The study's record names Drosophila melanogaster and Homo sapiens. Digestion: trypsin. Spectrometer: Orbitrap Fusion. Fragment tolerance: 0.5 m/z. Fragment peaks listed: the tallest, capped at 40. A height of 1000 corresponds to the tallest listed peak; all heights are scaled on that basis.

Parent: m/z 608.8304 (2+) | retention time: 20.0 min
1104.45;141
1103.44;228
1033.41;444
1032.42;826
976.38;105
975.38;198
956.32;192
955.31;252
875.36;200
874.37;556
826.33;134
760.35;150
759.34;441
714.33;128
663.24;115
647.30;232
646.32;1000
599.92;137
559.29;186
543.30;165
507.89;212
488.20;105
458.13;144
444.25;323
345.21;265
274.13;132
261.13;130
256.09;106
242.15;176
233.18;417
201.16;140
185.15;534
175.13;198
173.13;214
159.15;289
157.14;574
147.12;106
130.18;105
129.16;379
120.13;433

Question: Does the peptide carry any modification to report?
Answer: None to report.

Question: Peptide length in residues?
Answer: Number of residues: 12.

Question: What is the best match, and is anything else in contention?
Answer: LAGTDISDVAVR (very strong)

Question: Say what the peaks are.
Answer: {"a2": 157.14, "y1": 175.13, "b2": 185.15, "b3": 242.15, "y2-H2O": 256.09, "y2": 274.13, "y3": 345.21, "y4": 444.25, "b5": 458.13, "y9(2+)": 488.20, "y10-H2O(2+)": 507.89, "a6 or y11-H2O(2+)": 543.30, "y5": 559.29, "precursor-H2O(2+)": 599.92, "y6": 646.32, "y6 13C": 647.30, "y7": 759.34, "y7 13C": 760.35, "y8": 874.37, "y8 13C": 875.36, "y9": 975.38, "y9 13C": 976.38, "y10": 1032.42, "y10 13C": 1033.41, "y11": 1103.44, "y11 13C": 1104.45}

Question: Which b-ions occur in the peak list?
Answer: b2, b3 and b5.

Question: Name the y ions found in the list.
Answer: y1, y2, y3, y4, y5, y6, y7, y8, y9, y10 and y11.